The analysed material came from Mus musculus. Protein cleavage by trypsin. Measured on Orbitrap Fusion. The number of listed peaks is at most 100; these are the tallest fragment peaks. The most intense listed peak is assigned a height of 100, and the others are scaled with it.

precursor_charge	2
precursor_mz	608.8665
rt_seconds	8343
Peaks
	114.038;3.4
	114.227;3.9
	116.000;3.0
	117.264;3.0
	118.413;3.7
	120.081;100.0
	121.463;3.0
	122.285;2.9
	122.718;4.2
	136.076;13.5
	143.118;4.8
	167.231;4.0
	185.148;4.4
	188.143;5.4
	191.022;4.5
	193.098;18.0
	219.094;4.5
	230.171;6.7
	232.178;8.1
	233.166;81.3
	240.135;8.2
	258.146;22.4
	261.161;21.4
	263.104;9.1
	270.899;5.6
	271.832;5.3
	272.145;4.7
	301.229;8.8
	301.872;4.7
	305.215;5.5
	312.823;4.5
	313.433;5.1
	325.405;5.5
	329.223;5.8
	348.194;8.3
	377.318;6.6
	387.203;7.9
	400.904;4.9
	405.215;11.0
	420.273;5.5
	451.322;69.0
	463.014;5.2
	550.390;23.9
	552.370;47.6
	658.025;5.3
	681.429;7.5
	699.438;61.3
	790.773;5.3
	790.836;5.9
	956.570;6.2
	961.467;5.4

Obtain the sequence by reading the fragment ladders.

Converting the precursor at m/z 608.8665 (2+) to neutral mass gives 1215.718 Da.

The y-ion series, read from the C-terminus, with a start of 19.018 (water plus a proton):
y1 451.322: +432.304 = K(+304.21)
y2 552.370: +101.048 = T
y3 699.438: +147.068 = F
y? 956.570: +257.132 = a gap (could be A + W, or R + T, in either order)
From the last y ion to the whole peptide (MH+): 260.16 = a gap (could be F + L/I, in either order)

The b ladder begins at 1.007 (a proton) and is read from the N-terminus:
b2 261.161: +260.154 = a gap (could be F + L/I, in either order)
b3 348.194: +87.033 = S
b4 405.215: +57.021 = G

Between the cleavages of b 405.215 and y 699.438, by the precursor mass: 113.08 = L/I

Putting the steps together: [gap 260.154]SGLFTK[+304.2071]. This is not a full sequence. Each L may be isoleucine.

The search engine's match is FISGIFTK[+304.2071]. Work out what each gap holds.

FI accounts for the 260.154 gap (calc. 260.152).
Calculated mass 1215.719 Da; observed 1215.718 Da.

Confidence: near certain
Peak identities:
120.081 immonium F
233.166 a(2)
451.322 y(1)
699.438 y(3)
552.370 y(2)
258.146 ISG internal
261.161 b(2)
405.215 b(4)
348.194 b(3)
240.135 ISG-18 internal
387.203 b(4)-18
681.429 y(3)-18
956.570 y(6)
305.215 tag ion